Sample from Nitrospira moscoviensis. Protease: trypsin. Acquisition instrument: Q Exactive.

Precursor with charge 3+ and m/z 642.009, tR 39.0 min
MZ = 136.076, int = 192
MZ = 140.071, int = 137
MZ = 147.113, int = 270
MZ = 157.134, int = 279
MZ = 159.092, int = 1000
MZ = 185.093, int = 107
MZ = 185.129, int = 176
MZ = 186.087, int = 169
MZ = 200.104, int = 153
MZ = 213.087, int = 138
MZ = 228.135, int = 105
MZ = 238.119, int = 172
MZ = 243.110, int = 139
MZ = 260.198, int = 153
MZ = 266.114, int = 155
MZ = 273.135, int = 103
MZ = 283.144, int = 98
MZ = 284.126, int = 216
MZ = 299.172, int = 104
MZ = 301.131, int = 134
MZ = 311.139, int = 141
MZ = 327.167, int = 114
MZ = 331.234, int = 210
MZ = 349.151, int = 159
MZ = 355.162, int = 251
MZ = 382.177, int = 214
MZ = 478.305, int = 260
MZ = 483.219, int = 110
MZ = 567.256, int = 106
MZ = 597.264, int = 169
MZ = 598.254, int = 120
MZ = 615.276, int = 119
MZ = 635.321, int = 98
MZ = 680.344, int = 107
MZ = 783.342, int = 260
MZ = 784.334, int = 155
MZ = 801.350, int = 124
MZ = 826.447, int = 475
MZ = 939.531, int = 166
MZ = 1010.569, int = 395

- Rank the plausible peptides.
  ETAAQNWIALGQYFAIK - 90%

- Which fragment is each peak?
  immonium W = 159.092 | y7 = 826.447 | y9 = 1010.569 | IA-CO internal = 157.134 | y1 = 147.113 | b7-H2O = 783.342 | y4 = 478.305 | b4-H2O = 355.162 | b3-H2O = 284.126 | YFA internal = 382.177 | y3 = 331.234 | immonium Y = 136.076 | IA internal = 185.129 | GQ internal = 186.087 | b6-H2O = 597.264 | y8 = 939.531 | GQY internal = 349.151 | b7-NH3 = 784.334 | y2 = 260.198 | AQ internal = 200.104 | YF internal = 311.139 | QN internal = 243.110 | b2-H2O = 213.087 | NW internal = 301.131 | b7 = 801.350 | b6-NH3 = 598.254 | b6 = 615.276 | b5-H2O = 483.219 | LGQ internal = 299.172 | NW-CO internal = 273.135 | YF-CO internal = 283.144

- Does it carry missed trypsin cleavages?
  No site was missed.

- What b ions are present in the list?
  b6 and b7.

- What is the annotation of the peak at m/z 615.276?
  That peak, m/z 615.276, is b6: the first 6 residues (ETAAQN), charge 1+.